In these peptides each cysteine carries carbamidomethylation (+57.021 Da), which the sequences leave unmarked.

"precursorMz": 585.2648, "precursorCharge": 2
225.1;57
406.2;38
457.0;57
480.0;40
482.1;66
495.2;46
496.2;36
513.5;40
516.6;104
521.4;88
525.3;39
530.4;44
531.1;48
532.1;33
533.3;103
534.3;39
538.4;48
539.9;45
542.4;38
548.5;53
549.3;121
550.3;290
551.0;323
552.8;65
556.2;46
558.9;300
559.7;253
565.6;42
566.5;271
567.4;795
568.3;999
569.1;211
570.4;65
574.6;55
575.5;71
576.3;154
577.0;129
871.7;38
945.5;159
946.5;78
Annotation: b2 225.1, b5 482.1, b6-H2O 521.4, y6-H2O 556.2, p-H2O++ 576.3, y11 945.5, y11 isotope 946.5
Rank 1: SHGAEGGGGSPEK, 0.90
Mods: none
Chemical formula: C46H72N16O20
Mass error: +3.6 ppm
Measured neutral mass: 1168.515 Da
Order taken from the database: S1-H2, G3-E5, G6-K13

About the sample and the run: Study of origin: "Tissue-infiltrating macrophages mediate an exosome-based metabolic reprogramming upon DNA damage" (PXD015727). Species of origin: Mus musculus. The study asks how persistent DNA damage in macrophages lacking the ERCC1-XPF repair endonuclease drives extracellular vesicle secretion and systemic metabolic changes. For proteomics, conditioned serum-free media from Ercc1-deficient (Er1F/-) and control (Er1F/+) bone marrow-derived macrophages were separated by SDS-PAGE. Each lane was cut into gel slices and analysed by label-free LC-MS/MS. Sample details: run type: fraction series; material: bone marrow-derived macrophage conditioned medium; medium: serum-free medium; time: 24 hours culture; extract: SDS-PAGE gel slices, in-gel trypsin digest. Protein digestion was performed with trypsin. Spectra from LTQ Orbitrap. Fragment tolerance: 0.5 m/z.